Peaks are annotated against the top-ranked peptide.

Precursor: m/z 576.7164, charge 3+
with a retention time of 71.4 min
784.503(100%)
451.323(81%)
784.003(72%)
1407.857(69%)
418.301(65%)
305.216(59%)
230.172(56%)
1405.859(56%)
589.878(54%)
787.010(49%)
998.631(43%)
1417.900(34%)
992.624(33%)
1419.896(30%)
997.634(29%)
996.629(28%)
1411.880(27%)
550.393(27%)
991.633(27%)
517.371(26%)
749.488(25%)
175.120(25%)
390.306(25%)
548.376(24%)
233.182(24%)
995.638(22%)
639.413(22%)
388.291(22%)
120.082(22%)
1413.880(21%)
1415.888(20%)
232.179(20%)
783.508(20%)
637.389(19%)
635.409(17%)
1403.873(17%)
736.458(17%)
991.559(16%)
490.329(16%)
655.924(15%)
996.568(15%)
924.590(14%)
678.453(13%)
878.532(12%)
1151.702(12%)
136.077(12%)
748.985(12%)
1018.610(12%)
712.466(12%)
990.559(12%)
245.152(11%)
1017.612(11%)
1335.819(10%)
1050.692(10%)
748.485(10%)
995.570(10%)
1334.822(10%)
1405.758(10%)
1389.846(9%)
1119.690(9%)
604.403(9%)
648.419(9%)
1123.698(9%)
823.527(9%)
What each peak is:
y1 +K(+304.21) 451.32
y2 +V 550.39
y3 +Q 678.45
y4 +A 749.49
y5 +E 878.53
y6++ +K(+304.21) 655.92
b1 +(+304.21)-I 418.30
b3++ +K(+304.21)E 490.33
b4 +A 1050.69
b5++ +Q 589.88
b6++ +V 639.41
a1 390.31
tag ion 305.22
Peptide call: (+304.21)-IK(+304.21)EAQVK(+304.21)
Confidence in the match: 99%
Modifications: a TMTpro tag on the N-terminus, a TMTpro tag on K2 and a TMTpro tag on K7
Molecular formula: C60[13C]21H141N13[15N]6O20
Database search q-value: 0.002
Source protein: Ras association (RalGDS/AF-6) and pleckstrin homology domains 1 (Raph1, F2Z3U3)
Taxon: Mus musculus

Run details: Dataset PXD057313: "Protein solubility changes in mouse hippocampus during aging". The origin of the sample is Mus musculus. Recorded for this sample: run type: fraction series; material: hippocampus; fraction: 10. The proteins underwent trypsin digestion. Measured on Orbitrap Exploris 480 (HCD).